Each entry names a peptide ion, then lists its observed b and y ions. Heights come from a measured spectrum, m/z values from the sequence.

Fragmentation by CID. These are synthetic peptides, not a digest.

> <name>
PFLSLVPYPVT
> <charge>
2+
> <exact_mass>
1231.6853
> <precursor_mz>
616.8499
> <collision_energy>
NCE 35
No. & m/z & Height & annotation \\
1 & 219.134 & 1 & y_2 \\
2 & 245.128 & 2 & b_2 \\
3 & 316.187 & 14 & y_3 \\
4 & 358.213 & 2 & b_3 \\
5 & 445.245 & 1 & b_4 \\
6 & 479.250 & 2 & y_4 \\
7 & 558.329 & 24 & b_5 \\
8 & 576.303 & 97 & y_5 \\
9 & 657.397 & 100 & b_6 \\
10 & 675.371 & 21 & y_6 \\
11 & 754.450 & 2 & b_7 \\
12 & 788.455 & 1 & y_7 \\
13 & 875.487 & 3 & y_8 \\
14 & 917.513 & 29 & b_8 \\
15 & 988.571 & 4 & y_9 \\
16 & 1014.566 & 1 & b_9 \\
17 & 1113.634 & 7 & b_10 \\
18 & 1135.640 & 1 & y_10 \\
END

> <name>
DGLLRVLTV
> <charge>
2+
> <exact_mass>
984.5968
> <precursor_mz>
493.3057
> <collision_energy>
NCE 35
No. & m/z & Height & annotation \\
1 & 173.056 & 4 & b_2 \\
2 & 219.134 & 56 & y_2 \\
3 & 286.140 & 17 & b_3 \\
4 & 332.218 & 4 & y_3 \\
5 & 350.739 & 1 & y_6++ \\
6 & 384.242 & 3 & b_7++ \\
7 & 399.224 & 10 & b_4 \\
8 & 407.281 & 5 & y_7++ \\
9 & 431.286 & 6 & y_4 \\
10 & 434.766 & 37 & b_8++ \\
11 & 555.325 & 10 & b_5 \\
12 & 587.388 & 18 & y_5 \\
13 & 654.393 & 9 & b_6 \\
14 & 700.472 & 29 & y_6 \\
15 & 767.477 & 100 & b_7 \\
16 & 813.556 & 1 & y_7 \\
17 & 868.525 & 22 & b_8 \\
18 & 870.577 & 1 & y_8 \\
END

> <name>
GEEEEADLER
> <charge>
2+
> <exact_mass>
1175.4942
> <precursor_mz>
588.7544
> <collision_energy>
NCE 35
No. & m/z & Height & annotation \\
1 & 175.119 & 9 & y_1 \\
2 & 187.071 & 18 & b_2 \\
3 & 302.158 & 1 & y_5++ \\
4 & 304.162 & 32 & y_2 \\
5 & 316.114 & 16 & b_3 \\
6 & 366.680 & 2 & y_6++ \\
7 & 417.246 & 39 & y_3 \\
8 & 431.201 & 1 & y_7++ \\
9 & 445.157 & 23 & b_4 \\
10 & 495.722 & 54 & y_8++ \\
11 & 532.273 & 77 & y_4 \\
12 & 560.244 & 2 & y_9++ \\
13 & 574.199 & 43 & b_5 \\
14 & 603.310 & 100 & y_5 \\
15 & 645.236 & 35 & b_6 \\
16 & 732.352 & 76 & y_6 \\
17 & 760.263 & 18 & b_7 \\
18 & 861.395 & 69 & y_7 \\
19 & 873.347 & 26 & b_8 \\
20 & 990.437 & 45 & y_8 \\
21 & 1002.390 & 25 & b_9 \\
END

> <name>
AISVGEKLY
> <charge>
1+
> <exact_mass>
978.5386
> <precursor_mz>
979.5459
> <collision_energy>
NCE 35
No. & m/z & Height & annotation \\
1 & 295.165 & 1 & y_2 \\
2 & 371.229 & 2 & b_4 \\
3 & 423.260 & 7 & y_3 \\
4 & 428.250 & 6 & b_5 \\
5 & 552.303 & 2 & y_4 \\
6 & 557.293 & 8 & b_6 \\
7 & 609.324 & 7 & y_5 \\
8 & 685.388 & 15 & b_7 \\
9 & 708.393 & 7 & y_6 \\
10 & 795.425 & 15 & y_7 \\
11 & 798.472 & 100 & b_8 \\
12 & 908.509 & 1 & y_8 \\
END

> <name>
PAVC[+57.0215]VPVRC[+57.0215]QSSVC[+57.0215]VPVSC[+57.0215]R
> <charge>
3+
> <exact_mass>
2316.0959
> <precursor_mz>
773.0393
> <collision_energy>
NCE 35
No. & m/z & Height & annotation \\
1 & 261.129 & 1 & y_4++ \\
2 & 268.166 & 4 & b_3 \\
3 & 309.655 & 2 & y_5++ \\
4 & 335.150 & 1 & y_2 \\
5 & 359.189 & 1 & y_6++ \\
6 & 422.182 & 2 & y_3 \\
7 & 428.196 & 6 & b_4 \\
8 & 439.205 & 1 & y_7++ \\
9 & 440.247 & 1 & b_8++ \\
10 & 488.739 & 1 & y_8++ \\
11 & 520.262 & 1 & b_9++ \\
12 & 521.250 & 1 & y_4 \\
13 & 527.265 & 11 & b_5 \\
14 & 532.255 & 1 & y_9++ \\
15 & 584.292 & 4 & b_10++ \\
16 & 618.303 & 49 & y_5 \\
17 & 624.317 & 1 & b_6 \\
18 & 627.808 & 6 & b_11++ \\
19 & 639.800 & 1 & y_11++ \\
20 & 671.324 & 4 & b_12++ \\
21 & 717.371 & 10 & y_6 \\
22 & 719.815 & 2 & y_12++ \\
23 & 720.858 & 9 & b_13++ \\
24 & 723.386 & 2 & b_7 \\
25 & 797.866 & 5 & y_13++ \\
26 & 800.873 & 12 & b_14++ \\
27 & 850.407 & 18 & b_15++ \\
28 & 877.402 & 24 & y_7 \\
29 & 879.487 & 4 & b_8 \\
30 & 895.927 & 100 & y_15++ \\
31 & 898.934 & 2 & b_16++ \\
32 & 945.461 & 22 & y_16++ \\
33 & 948.468 & 2 & b_17++ \\
34 & 976.470 & 5 & y_8 \\
35 & 991.984 & 1 & b_18++ \\
36 & 1025.476 & 49 & y_17++ \\
37 & 1039.518 & 1 & b_9 \\
38 & 1063.502 & 4 & y_9 \\
39 & 1071.999 & 1 & b_19++ \\
40 & 1075.010 & 37 & y_18++ \\
41 & 1150.534 & 2 & y_10 \\
42 & 1167.576 & 1 & b_10 \\
43 & 1254.608 & 1 & b_11 \\
44 & 1278.593 & 1 & y_11 \\
45 & 1341.640 & 1 & b_12 \\
46 & 1438.624 & 1 & y_12 \\
47 & 1440.709 & 2 & b_13 \\
48 & 1600.739 & 1 & b_14 \\
49 & 1699.808 & 1 & b_15 \\
50 & 1796.860 & 1 & b_16 \\
51 & 1895.929 & 1 & b_17 \\
END

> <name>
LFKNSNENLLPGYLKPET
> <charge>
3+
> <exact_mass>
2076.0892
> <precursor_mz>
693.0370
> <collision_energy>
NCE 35
No. & m/z & Height & annotation \\
1 & 249.108 & 1 & y_2 \\
2 & 252.152 & 1 & b_4++ \\
3 & 261.160 & 1 & b_2 \\
4 & 294.174 & 1 & y_5++ \\
5 & 346.161 & 4 & y_3 \\
6 & 375.705 & 1 & y_6++ \\
7 & 389.255 & 1 & b_3 \\
8 & 404.216 & 1 & y_7++ \\
9 & 417.211 & 1 & b_7++ \\
10 & 452.742 & 79 & y_8++ \\
11 & 474.233 & 4 & b_8++ \\
12 & 474.256 & 4 & y_4 \\
13 & 503.298 & 1 & b_4 \\
14 & 509.284 & 7 & y_9++ \\
15 & 530.775 & 7 & b_9++ \\
16 & 587.317 & 34 & b_10++ \\
17 & 587.340 & 34 & y_5 \\
18 & 590.330 & 1 & b_5 \\
19 & 622.848 & 1 & y_11++ \\
20 & 635.843 & 4 & b_11++ \\
21 & 664.354 & 4 & b_12++ \\
22 & 687.369 & 1 & y_12++ \\
23 & 704.373 & 1 & b_6 \\
24 & 744.391 & 1 & y_13++ \\
25 & 745.886 & 2 & b_13++ \\
26 & 750.403 & 4 & y_6 \\
27 & 802.428 & 4 & b_14++ \\
28 & 807.425 & 6 & y_7 \\
29 & 833.415 & 2 & b_7 \\
30 & 844.928 & 1 & y_15++ \\
31 & 866.475 & 11 & b_15++ \\
32 & 904.477 & 100 & y_8 \\
33 & 908.976 & 2 & y_16++ \\
34 & 947.458 & 2 & b_8 \\
35 & 979.523 & 8 & b_17++ \\
36 & 982.510 & 1 & y_17++ \\
37 & 1017.562 & 4 & y_9 \\
38 & 1060.542 & 6 & b_9 \\
39 & 1130.646 & 1 & y_10 \\
40 & 1173.626 & 28 & b_10 \\
41 & 1244.688 & 1 & y_11 \\
42 & 1270.679 & 1 & b_11 \\
43 & 1373.731 & 1 & y_12 \\
44 & 1487.774 & 1 & y_13 \\
45 & 1490.764 & 1 & b_13 \\
46 & 1574.806 & 1 & y_14 \\
47 & 1603.848 & 1 & b_14 \\
END

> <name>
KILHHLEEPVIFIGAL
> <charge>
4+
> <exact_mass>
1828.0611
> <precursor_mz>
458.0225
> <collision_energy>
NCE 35
No. & m/z & Height & annotation \\
1 & 132.102 & 5 & y_1 \\
2 & 178.139 & 1 & b_3++ \\
3 & 203.139 & 3 & y_2 \\
4 & 242.186 & 2 & b_2 \\
5 & 248.162 & 1 & b_6+++ \\
6 & 260.160 & 3 & y_3 \\
7 & 315.198 & 1 & b_5++ \\
8 & 355.270 & 1 & b_3 \\
9 & 366.542 & 20 & b_9+++ \\
10 & 373.245 & 5 & y_4 \\
11 & 399.564 & 26 & b_10+++ \\
12 & 436.261 & 3 & b_7++ \\
13 & 437.259 & 20 & b_11+++ \\
14 & 486.282 & 14 & b_12+++ \\
15 & 492.273 & 1 & y_13+++ \\
16 & 492.329 & 1 & b_4 \\
17 & 500.782 & 6 & b_8++ \\
18 & 520.313 & 25 & y_5 \\
19 & 523.977 & 39 & b_13+++ \\
20 & 529.968 & 1 & y_14+++ \\
21 & 549.309 & 39 & b_9++ \\
22 & 566.663 & 81 & b_15+++ \\
23 & 598.843 & 72 & b_10++ \\
24 & 629.388 & 2 & b_5 \\
25 & 633.397 & 34 & y_6 \\
26 & 655.385 & 20 & b_11++ \\
27 & 669.377 & 1 & y_12++ \\
28 & 728.919 & 27 & b_12++ \\
29 & 732.465 & 1 & y_7 \\
30 & 742.472 & 1 & b_6 \\
31 & 785.461 & 15 & b_13++ \\
32 & 813.972 & 100 & b_14++ \\
33 & 829.518 & 1 & y_8 \\
34 & 849.490 & 1 & b_15++ \\
35 & 1000.557 & 1 & b_8 \\
36 & 1337.746 & 1 & y_12 \\
END

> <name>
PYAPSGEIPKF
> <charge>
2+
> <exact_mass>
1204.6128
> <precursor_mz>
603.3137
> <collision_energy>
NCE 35
No. & m/z & Height & annotation \\
1 & 261.123 & 41 & b_2 \\
2 & 294.181 & 5 & y_2 \\
3 & 317.184 & 1 & y_5++ \\
4 & 332.160 & 46 & b_3 \\
5 & 389.211 & 1 & y_7++ \\
6 & 391.234 & 39 & y_3 \\
7 & 429.213 & 2 & b_4 \\
8 & 437.737 & 8 & y_8++ \\
9 & 473.256 & 8 & y_9++ \\
10 & 504.318 & 9 & y_4 \\
11 & 516.245 & 2 & b_5 \\
12 & 520.774 & 8 & b_10++ \\
13 & 554.787 & 1 & y_10++ \\
14 & 573.267 & 1 & b_6 \\
15 & 633.361 & 1 & y_5 \\
16 & 690.382 & 3 & y_6 \\
17 & 702.309 & 11 & b_7 \\
18 & 777.414 & 6 & y_7 \\
19 & 815.393 & 47 & b_8 \\
20 & 874.467 & 100 & y_8 \\
21 & 912.446 & 3 & b_9 \\
22 & 945.504 & 62 & y_9 \\
23 & 1040.541 & 2 & b_10 \\
24 & 1108.567 & 7 & y_10 \\
END

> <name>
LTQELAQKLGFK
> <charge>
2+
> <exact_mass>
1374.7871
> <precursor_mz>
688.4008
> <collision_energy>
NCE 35
No. & m/z & Height & annotation \\
1 & 215.139 & 2 & b_2 \\
2 & 294.181 & 6 & y_2 \\
3 & 343.198 & 6 & b_3 \\
4 & 351.203 & 31 & y_3 \\
5 & 396.242 & 3 & y_7++ \\
6 & 452.784 & 4 & y_8++ \\
7 & 456.761 & 3 & b_8++ \\
8 & 464.287 & 35 & y_4 \\
9 & 472.240 & 18 & b_4 \\
10 & 513.303 & 4 & b_9++ \\
11 & 517.306 & 7 & y_9++ \\
12 & 581.335 & 57 & y_10++ \\
13 & 585.324 & 21 & b_5 \\
14 & 592.382 & 24 & y_5 \\
15 & 631.859 & 72 & y_11++ \\
16 & 656.361 & 77 & b_6 \\
17 & 720.440 & 32 & y_6 \\
18 & 784.420 & 15 & b_7 \\
19 & 791.477 & 100 & y_7 \\
20 & 904.561 & 61 & y_8 \\
21 & 912.515 & 8 & b_8 \\
22 & 1025.599 & 31 & b_9 \\
23 & 1033.604 & 46 & y_9 \\
24 & 1082.620 & 13 & b_10 \\
25 & 1161.663 & 15 & y_10 \\
26 & 1229.689 & 19 & b_11 \\
27 & 1262.710 & 1 & y_11 \\
END

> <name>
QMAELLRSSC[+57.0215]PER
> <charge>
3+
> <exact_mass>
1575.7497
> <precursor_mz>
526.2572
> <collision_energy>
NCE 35
No. & m/z & Height & annotation \\
1 & 175.119 & 4 & y_1 \\
2 & 201.111 & 13 & y_3++ \\
3 & 260.106 & 14 & b_2 \\
4 & 281.126 & 4 & y_4++ \\
5 & 304.162 & 2 & y_2 \\
6 & 324.642 & 1 & y_5++ \\
7 & 331.143 & 2 & b_3 \\
8 & 368.158 & 2 & y_6++ \\
9 & 401.214 & 30 & y_3 \\
10 & 446.209 & 50 & y_7++ \\
11 & 460.186 & 5 & b_4 \\
12 & 465.247 & 2 & b_8++ \\
13 & 502.751 & 81 & y_8++ \\
14 & 508.763 & 21 & b_9++ \\
15 & 559.293 & 100 & y_9++ \\
16 & 561.245 & 18 & y_4 \\
17 & 573.270 & 3 & b_5 \\
18 & 588.779 & 4 & b_10++ \\
19 & 623.814 & 37 & y_10++ \\
20 & 637.305 & 2 & b_11++ \\
21 & 648.277 & 3 & y_5 \\
22 & 659.333 & 66 & y_11++ \\
23 & 686.354 & 1 & b_6 \\
24 & 701.826 & 4 & b_12++ \\
25 & 724.853 & 7 & y_12++ \\
26 & 735.309 & 10 & y_6 \\
27 & 842.455 & 5 & b_7 \\
28 & 891.410 & 1 & y_7 \\
29 & 1176.550 & 1 & b_10 \\
END

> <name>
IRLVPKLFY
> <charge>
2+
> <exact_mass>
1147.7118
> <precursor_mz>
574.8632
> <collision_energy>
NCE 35
No. & m/z & Height & annotation \\
1 & 182.081 & 6 & y_1 \\
2 & 241.676 & 1 & b_4++ \\
3 & 270.192 & 6 & b_2 \\
4 & 290.202 & 1 & b_5++ \\
5 & 329.150 & 49 & y_2 \\
6 & 334.194 & 1 & y_5++ \\
7 & 354.250 & 2 & b_6++ \\
8 & 383.277 & 3 & b_3 \\
9 & 410.792 & 19 & b_7++ \\
10 & 440.271 & 1 & y_7++ \\
11 & 442.234 & 4 & y_3 \\
12 & 482.345 & 100 & b_4 \\
13 & 484.326 & 80 & b_8++ \\
14 & 518.321 & 2 & y_8++ \\
15 & 570.329 & 1 & y_4 \\
16 & 579.398 & 3 & b_5 \\
17 & 667.381 & 29 & y_5 \\
18 & 707.493 & 55 & b_6 \\
19 & 766.450 & 2 & y_6 \\
20 & 820.577 & 68 & b_7 \\
21 & 879.534 & 3 & y_7 \\
22 & 967.645 & 4 & b_8 \\
END

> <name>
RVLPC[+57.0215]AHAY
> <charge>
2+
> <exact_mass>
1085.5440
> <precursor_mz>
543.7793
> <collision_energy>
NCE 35
No. & m/z & Height & annotation \\
1 & 182.081 & 2 & y_1 \\
2 & 231.111 & 1 & y_4++ \\
3 & 253.118 & 3 & y_2 \\
4 & 256.177 & 1 & b_2 \\
5 & 311.126 & 1 & y_5++ \\
6 & 313.676 & 1 & b_5++ \\
7 & 349.194 & 1 & b_6++ \\
8 & 359.652 & 1 & y_6++ \\
9 & 369.261 & 13 & b_3 \\
10 & 390.177 & 5 & y_3 \\
11 & 416.195 & 1 & y_7++ \\
12 & 417.724 & 100 & b_7++ \\
13 & 453.242 & 93 & b_8++ \\
14 & 461.214 & 2 & y_4 \\
15 & 466.314 & 1 & b_4 \\
16 & 621.245 & 1 & y_5 \\
17 & 626.344 & 4 & b_5 \\
18 & 697.381 & 25 & b_6 \\
19 & 718.298 & 11 & y_6 \\
20 & 831.382 & 1 & y_7 \\
21 & 834.440 & 9 & b_7 \\
22 & 905.477 & 1 & b_8 \\
23 & 930.450 & 1 & y_8 \\
END

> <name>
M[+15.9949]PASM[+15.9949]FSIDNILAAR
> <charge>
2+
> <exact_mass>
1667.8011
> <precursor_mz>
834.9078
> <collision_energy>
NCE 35
No. & m/z & Height & annotation \\
1 & 245.095 & 3 & b_2 \\
2 & 246.156 & 10 & y_2 \\
3 & 316.133 & 15 & b_3 \\
4 & 317.193 & 36 & y_3 \\
5 & 403.165 & 23 & b_4 \\
6 & 430.277 & 46 & y_4 \\
7 & 443.261 & 1 & y_8++ \\
8 & 543.361 & 21 & y_5 \\
9 & 550.200 & 23 & b_5 \\
10 & 560.311 & 7 & y_10++ \\
11 & 633.829 & 13 & y_11++ \\
12 & 657.404 & 54 & y_6 \\
13 & 677.345 & 16 & y_12++ \\
14 & 697.268 & 30 & b_6 \\
15 & 712.864 & 32 & y_13++ \\
16 & 761.390 & 31 & y_14++ \\
17 & 772.431 & 86 & y_7 \\
18 & 784.300 & 18 & b_7 \\
19 & 885.515 & 40 & y_8 \\
20 & 897.384 & 14 & b_8 \\
21 & 972.547 & 100 & y_9 \\
22 & 1012.411 & 29 & b_9 \\
23 & 1119.616 & 77 & y_10 \\
24 & 1126.454 & 13 & b_10 \\
25 & 1239.538 & 24 & b_11 \\
26 & 1266.651 & 29 & y_11 \\
27 & 1352.622 & 13 & b_12 \\
28 & 1353.683 & 80 & y_12 \\
29 & 1423.660 & 12 & b_13 \\
30 & 1424.720 & 44 & y_13 \\
31 & 1494.697 & 18 & b_14 \\
32 & 1521.773 & 17 & y_14 \\
END

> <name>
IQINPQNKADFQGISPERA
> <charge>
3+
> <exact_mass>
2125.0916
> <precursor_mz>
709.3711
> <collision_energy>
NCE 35
No. & m/z & Height & annotation \\
1 & 236.629 & 1 & y_4++ \\
2 & 242.150 & 12 & b_2 \\
3 & 246.156 & 1 & y_2 \\
4 & 280.145 & 1 & y_5++ \\
5 & 355.234 & 7 & b_3 \\
6 & 365.198 & 1 & y_7++ \\
7 & 375.199 & 1 & y_3 \\
8 & 429.227 & 4 & y_8++ \\
9 & 469.277 & 12 & b_4 \\
10 & 472.251 & 44 & y_4 \\
11 & 502.762 & 4 & y_9++ \\
12 & 504.285 & 2 & b_9++ \\
13 & 559.283 & 80 & y_5 \\
14 & 560.275 & 25 & y_10++ \\
15 & 561.799 & 12 & b_10++ \\
16 & 566.330 & 1 & b_5 \\
17 & 635.333 & 11 & b_11++ \\
18 & 659.841 & 2 & y_12++ \\
19 & 672.367 & 22 & y_6 \\
20 & 694.388 & 4 & b_6 \\
21 & 699.362 & 19 & b_12++ \\
22 & 716.863 & 1 & y_13++ \\
23 & 727.873 & 30 & b_13++ \\
24 & 729.389 & 71 & y_7 \\
25 & 780.892 & 1 & y_14++ \\
26 & 784.415 & 57 & b_14++ \\
27 & 808.431 & 3 & b_7 \\
28 & 827.931 & 42 & b_15++ \\
29 & 829.418 & 45 & y_15++ \\
30 & 857.448 & 13 & y_8 \\
31 & 876.457 & 1 & b_16++ \\
32 & 886.440 & 40 & y_16++ \\
33 & 936.526 & 2 & b_8 \\
34 & 940.979 & 3 & b_17++ \\
35 & 942.982 & 100 & y_17++ \\
36 & 1004.516 & 5 & y_9 \\
37 & 1007.011 & 2 & y_18++ \\
38 & 1007.563 & 5 & b_9 \\
39 & 1019.029 & 1 & b_18++ \\
40 & 1119.543 & 3 & y_10 \\
41 & 1122.590 & 7 & b_10 \\
42 & 1190.580 & 1 & y_11 \\
43 & 1269.659 & 5 & b_11 \\
44 & 1318.675 & 1 & y_12 \\
45 & 1397.717 & 1 & b_12 \\
46 & 1432.718 & 1 & y_13 \\
47 & 1454.739 & 1 & b_13 \\
48 & 1567.823 & 1 & b_14 \\
49 & 1654.855 & 1 & b_15 \\
END